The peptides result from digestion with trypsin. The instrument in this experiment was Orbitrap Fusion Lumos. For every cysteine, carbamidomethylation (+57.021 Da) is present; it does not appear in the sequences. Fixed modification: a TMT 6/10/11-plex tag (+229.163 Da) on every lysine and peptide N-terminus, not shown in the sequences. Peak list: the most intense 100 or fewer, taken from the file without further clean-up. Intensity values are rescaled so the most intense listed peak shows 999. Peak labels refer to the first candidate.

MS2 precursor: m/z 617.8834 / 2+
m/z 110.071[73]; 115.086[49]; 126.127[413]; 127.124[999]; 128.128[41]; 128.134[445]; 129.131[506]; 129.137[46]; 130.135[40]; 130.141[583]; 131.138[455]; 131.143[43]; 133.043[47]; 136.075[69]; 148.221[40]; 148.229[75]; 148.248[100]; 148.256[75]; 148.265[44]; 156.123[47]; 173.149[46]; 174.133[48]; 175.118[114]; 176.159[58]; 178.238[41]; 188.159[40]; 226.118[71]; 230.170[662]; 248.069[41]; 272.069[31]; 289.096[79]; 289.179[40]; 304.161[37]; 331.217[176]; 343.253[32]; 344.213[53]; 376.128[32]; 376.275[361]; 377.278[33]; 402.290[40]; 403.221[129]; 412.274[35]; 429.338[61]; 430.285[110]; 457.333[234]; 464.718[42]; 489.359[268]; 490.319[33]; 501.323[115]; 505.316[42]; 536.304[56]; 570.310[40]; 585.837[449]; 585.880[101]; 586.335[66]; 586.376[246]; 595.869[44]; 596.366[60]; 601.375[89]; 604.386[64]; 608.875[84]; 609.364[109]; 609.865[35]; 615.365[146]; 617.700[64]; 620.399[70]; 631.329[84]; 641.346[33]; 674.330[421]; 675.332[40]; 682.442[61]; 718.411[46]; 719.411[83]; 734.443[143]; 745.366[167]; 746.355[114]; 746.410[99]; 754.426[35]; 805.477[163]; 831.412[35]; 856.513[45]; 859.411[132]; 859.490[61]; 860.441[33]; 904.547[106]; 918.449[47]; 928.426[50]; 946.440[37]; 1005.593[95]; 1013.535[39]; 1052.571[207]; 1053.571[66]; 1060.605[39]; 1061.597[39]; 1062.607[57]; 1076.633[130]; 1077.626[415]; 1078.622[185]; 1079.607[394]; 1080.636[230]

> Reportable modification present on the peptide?
No, there is none to report.

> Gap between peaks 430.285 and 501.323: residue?
The gap equals 71.038 and corresponds to alanine (A), which has a residue mass of 71.037.

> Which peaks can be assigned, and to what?
126.127 reporter, 127.124 reporter, 128.128 reporter, 128.134 reporter, 129.131 reporter, 129.137 reporter, 130.135 reporter, 130.141 reporter, 131.138 reporter, 131.143 reporter, 230.170 tag ion, 331.217 b1, 376.275 y1, 377.278 y1 isotope, 402.290 a2, 412.274 b2-18, 430.285 b2, 489.359 y2, 501.323 b3, 608.875 p-18^2, 609.364 p-17^2, 609.865 p-17^2 isotope, 615.365 b4, 620.399 y3, 718.411 a5, 734.443 y4, 746.410 b5, 805.477 y5, 859.490 b6, 904.547 y6

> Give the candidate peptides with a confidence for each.
TVANMIK (secure)

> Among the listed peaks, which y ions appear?
y1, y2, y3, y4, y5 and y6.

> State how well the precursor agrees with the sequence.
The error is +0.1 ppm, given a calculated m/z of 617.8833.

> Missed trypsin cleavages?
Count: 0.